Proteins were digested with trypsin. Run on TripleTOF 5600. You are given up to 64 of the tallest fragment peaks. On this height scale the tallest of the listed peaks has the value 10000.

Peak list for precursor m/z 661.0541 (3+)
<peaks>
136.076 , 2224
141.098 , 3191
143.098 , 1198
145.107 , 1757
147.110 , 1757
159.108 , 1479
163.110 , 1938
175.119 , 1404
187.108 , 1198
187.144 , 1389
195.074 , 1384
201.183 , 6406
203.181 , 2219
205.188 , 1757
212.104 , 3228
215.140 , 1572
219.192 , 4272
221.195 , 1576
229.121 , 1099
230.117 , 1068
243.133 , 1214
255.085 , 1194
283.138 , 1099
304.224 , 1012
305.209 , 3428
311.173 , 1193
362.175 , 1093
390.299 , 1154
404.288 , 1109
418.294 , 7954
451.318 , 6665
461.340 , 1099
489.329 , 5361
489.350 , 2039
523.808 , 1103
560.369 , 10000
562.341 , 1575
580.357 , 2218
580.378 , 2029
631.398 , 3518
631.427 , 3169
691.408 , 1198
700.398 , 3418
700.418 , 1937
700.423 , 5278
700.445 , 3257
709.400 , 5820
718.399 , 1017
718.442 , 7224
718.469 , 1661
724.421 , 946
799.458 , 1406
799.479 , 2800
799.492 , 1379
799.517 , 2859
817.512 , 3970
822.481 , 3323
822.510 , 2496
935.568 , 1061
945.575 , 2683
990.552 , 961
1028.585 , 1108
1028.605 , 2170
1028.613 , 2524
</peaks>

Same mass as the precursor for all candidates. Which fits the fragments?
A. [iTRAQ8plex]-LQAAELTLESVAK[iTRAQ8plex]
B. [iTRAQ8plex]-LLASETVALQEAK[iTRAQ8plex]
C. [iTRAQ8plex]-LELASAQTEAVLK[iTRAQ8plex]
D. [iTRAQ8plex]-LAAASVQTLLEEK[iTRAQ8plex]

Option D, [iTRAQ8plex]-LAAASVQTLLEEK[iTRAQ8plex].

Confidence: 99%
What each peak is: y(1) +K[iTRAQ8plex] at 451.318 | y(2) +E at 580.357 | y(3) +E at 709.400 | y(4) +L at 822.481 | y(5) +L at 935.568 | b(1) +[iTRAQ8plex]-L at 418.294 | b(2) +A at 489.329 | b(3) +A at 560.369 | b(4) +A at 631.398 | b(5) +S at 718.442 | b(6) +V at 817.512 | b(7) +Q at 945.575 | y(2)-H2O at 562.341 | b(5)-H2O at 700.423 | b(6)-H2O at 799.492 | b(8)-H2O at 1028.605 | a(1) at 390.299 | a(2) at 461.340 | int. SV at 187.108 | int. TL-CO at 187.144 | int. TL at 215.140 | int. LE at 243.133 | cleaved tag at 305.209